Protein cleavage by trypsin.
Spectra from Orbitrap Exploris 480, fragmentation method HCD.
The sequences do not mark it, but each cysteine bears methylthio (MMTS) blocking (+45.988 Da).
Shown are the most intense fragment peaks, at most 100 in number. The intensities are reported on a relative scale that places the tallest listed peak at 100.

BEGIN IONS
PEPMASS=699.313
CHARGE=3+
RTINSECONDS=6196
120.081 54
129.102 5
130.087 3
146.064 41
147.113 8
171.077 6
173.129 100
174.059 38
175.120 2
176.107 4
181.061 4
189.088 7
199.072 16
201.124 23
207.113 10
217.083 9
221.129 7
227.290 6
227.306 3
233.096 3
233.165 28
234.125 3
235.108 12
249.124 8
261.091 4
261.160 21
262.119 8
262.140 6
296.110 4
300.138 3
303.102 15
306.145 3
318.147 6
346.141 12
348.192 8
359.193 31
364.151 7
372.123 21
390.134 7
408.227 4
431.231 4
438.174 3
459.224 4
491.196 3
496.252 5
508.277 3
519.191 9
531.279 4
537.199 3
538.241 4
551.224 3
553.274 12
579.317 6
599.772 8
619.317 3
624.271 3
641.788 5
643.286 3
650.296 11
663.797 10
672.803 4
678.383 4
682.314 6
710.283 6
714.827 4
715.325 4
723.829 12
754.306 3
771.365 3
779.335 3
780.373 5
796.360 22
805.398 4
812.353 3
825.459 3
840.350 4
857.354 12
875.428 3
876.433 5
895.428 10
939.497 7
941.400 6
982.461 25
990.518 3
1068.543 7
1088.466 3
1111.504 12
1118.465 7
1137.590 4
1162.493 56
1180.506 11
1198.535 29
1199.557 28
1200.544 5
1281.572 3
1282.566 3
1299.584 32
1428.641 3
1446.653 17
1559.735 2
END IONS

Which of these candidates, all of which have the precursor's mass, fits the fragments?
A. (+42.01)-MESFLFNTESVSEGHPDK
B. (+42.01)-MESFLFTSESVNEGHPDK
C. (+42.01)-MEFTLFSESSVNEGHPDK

Select B ((+42.01)-MESFLFTSESVNEGHPDK).

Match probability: 99%
Ions assigned: imm F at 120.081 | y1-H2O at 129.102 | y1-NH3 at 130.087 | a1 at 146.064 | y1 at 147.113 | internal TS-H2O at 171.077 | b1 at 174.059 | internal TS at 189.088 | internal ES-H2O at 199.072 | internal SF-CO at 207.113 | internal ES at 217.083 | internal FT-CO at 221.129 | internal FL-CO at 233.165 | internal SF at 235.108 | internal FT at 249.124 | internal FL at 261.160 | y2 at 262.140 | b2 at 303.102 | internal ESF-H2O at 346.141 | internal SFL at 348.192 | y3 at 359.193 | internal ESF at 364.151 | b3-H2O at 372.123 | b3 at 390.134 | internal FLF at 408.227 | internal NEGH at 438.174 | y4 at 496.252 | b4-H2O at 519.191 | b4 at 537.199 | y5 at 553.274 | y11^2 at 599.772 | y12-NH3^2 at 641.788 | y6 at 682.314 | y13-H2O^2 at 714.827 | y13-H2O^2 13C at 715.325 | y13^2 at 723.829 | y14-H2O^2 at 771.365 | y14^2 at 780.373 | y7 at 796.360 | y8 at 895.428 | y9 at 982.461 | y10 at 1111.504 | y11 at 1198.535 | y12-H2O at 1281.572 | b11-H2O at 1282.566 | y12 at 1299.584 | y13-H2O at 1428.641 | y13 at 1446.653 | y14 at 1559.735